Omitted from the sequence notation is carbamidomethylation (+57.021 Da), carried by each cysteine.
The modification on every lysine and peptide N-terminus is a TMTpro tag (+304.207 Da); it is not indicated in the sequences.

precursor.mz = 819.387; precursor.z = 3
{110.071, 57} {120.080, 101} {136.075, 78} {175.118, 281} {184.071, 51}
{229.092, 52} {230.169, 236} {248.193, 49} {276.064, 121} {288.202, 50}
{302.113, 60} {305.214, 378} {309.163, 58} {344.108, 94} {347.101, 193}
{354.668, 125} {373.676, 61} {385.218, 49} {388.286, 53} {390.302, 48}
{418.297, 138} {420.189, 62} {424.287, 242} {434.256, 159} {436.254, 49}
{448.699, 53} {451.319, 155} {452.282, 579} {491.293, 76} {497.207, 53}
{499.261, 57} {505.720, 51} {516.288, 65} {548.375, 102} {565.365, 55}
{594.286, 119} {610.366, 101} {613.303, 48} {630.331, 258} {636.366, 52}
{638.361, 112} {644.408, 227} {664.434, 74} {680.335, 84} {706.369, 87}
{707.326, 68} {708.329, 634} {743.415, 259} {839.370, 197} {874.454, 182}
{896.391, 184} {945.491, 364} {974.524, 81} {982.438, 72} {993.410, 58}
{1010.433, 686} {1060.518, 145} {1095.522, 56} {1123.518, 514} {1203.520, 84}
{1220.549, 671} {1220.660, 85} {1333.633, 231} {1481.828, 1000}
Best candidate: ECNMGNLICDAMINNNLR [0.99]
PTMs: only the fixed ones | Elemental formula: C92[13C]7H167N29[15N]2O33S4 | Explained intensity: 58% | Bond coverage: 16 of 17 | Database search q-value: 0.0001 | Measured neutral mass: 2455.139 Da
Assignments: 175.12 is y1+ | 288.20 is y2+ | 516.29 is y4+ | 630.33 is y5+ | 743.42 is y6+ | 874.45 is y7+ | 945.49 is y8+ | 1060.52 is y9+ | 1220.55 is y10+ | 1333.63 is y11+ | 434.26 is b1+ | 594.29 is b2+ | 708.33 is b3+ | 839.37 is b4+ | 896.39 is b5+ | 1010.43 is b6+ | 1123.52 is b7+ | 385.22 is y3-NH3+ | 499.26 is y4-NH3+ | 613.30 is y5-NH3+ | 1203.52 is y10-NH3+ | 993.41 is b6-NH3+ | 680.34 is a3+ | 982.44 is a6+ | 1095.52 is a7+ | 229.09 is NN internal | 276.06 is CD internal | 347.10 is CDA internal | 305.21 is tag ion

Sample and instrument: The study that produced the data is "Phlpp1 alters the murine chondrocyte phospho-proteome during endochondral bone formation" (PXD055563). Species: Mus musculus. Sample details: material: chondrocytes; extract: total protein (unenriched); fraction: 04. Protein cleavage by trypsin. Instrument: Orbitrap Fusion Lumos.